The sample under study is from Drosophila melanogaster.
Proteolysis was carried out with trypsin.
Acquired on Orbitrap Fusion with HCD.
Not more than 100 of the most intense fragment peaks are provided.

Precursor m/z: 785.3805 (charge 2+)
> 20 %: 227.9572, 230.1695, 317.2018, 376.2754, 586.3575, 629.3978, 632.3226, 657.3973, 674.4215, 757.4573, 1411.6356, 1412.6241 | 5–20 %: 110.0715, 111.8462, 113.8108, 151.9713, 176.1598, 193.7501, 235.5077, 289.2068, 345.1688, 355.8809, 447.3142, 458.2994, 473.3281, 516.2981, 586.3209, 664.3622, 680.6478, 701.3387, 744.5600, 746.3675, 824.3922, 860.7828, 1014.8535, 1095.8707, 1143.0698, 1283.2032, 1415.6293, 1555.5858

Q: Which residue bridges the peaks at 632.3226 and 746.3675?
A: The step is 114.0449; asparagine (N) has residue mass 114.0429 and matches it.

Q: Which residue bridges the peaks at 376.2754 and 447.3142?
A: gap=71.0388; residue=alanine (A); residue mass=71.0371

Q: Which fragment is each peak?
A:
| m/z | ion |
|---|---|
| 230.1695 | intact tag |
| 289.2068 | a(1) |
| 317.2018 | b(1) |
| 376.2754 | y(1) |
| 447.3142 | y(2) |
| 632.3226 | b(3) |
| 664.3622 | y(4) |
| 746.3675 | b(4) |
| 824.3922 | y(5) |

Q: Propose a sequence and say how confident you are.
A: [TMT6plex]-SWENC[Carbamidomethyl]GC[Carbamidomethyl]AK[TMT6plex]
Probability: 99%
Could also be: nothing close

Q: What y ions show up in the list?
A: y1, y2, y4 and y5.

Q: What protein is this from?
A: Probable peptidyl-tRNA hydrolase 2 (CG1307, O97067), residues 114 to 122.

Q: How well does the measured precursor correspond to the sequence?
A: The calculated value is m/z 785.3813, and the resulting error is -1.1 ppm.